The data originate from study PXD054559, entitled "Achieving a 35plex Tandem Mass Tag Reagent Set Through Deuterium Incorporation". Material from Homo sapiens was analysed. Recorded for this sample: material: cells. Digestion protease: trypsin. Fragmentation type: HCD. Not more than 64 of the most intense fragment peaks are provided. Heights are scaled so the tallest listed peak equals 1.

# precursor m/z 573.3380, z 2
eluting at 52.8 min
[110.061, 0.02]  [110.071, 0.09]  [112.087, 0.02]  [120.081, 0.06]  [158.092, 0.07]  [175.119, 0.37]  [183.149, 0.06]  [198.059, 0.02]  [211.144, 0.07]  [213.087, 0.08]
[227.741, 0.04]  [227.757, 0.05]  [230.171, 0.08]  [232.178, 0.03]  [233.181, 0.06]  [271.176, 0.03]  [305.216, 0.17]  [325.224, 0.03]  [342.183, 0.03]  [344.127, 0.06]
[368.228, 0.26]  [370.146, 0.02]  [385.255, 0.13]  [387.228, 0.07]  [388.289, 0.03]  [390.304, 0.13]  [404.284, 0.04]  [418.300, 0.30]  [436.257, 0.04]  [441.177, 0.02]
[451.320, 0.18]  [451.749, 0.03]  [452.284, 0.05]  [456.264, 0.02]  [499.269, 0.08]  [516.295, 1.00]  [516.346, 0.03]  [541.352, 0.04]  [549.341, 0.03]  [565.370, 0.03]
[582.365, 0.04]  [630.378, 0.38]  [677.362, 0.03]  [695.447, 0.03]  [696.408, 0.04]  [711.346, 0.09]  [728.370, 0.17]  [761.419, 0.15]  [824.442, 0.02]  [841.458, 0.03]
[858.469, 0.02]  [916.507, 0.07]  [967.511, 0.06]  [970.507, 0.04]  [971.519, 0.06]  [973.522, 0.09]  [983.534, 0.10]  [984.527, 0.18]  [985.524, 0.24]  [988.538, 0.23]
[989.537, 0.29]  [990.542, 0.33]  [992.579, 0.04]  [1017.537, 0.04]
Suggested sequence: [TMTpro]-LPDMPLR (very likely)
Modified residues: a TMTpro tag on the N-terminus
Elemental formula: C45[13C]7H89N11[15N]2O13S
Theoretical neutral mass: 1144.6599 Da
Matched intensity: 55%
Organism: Homo sapiens
Order not shown by the fragments: P2-D3
Peak annotations: 112.087 (imm(R-NH3)); 158.092 (y1-NH3); 175.119 (y1); 183.149 (internal PL-CO); 211.144 (internal PL); 213.087 (internal PD); 271.176 (y2-NH3); 305.216 (tag ion); 342.183 (internal MPL); 344.127 (internal PDM); 368.228 (y3-NH3); 385.255 (y3); 390.304 (a1); 418.300 (b1); 441.177 (internal PDMP); 499.269 (y4-NH3); 516.295 (y4); 630.378 (b3); 711.346 (y6-NH3); 728.370 (y6); 761.419 (b4); 858.469 (b5)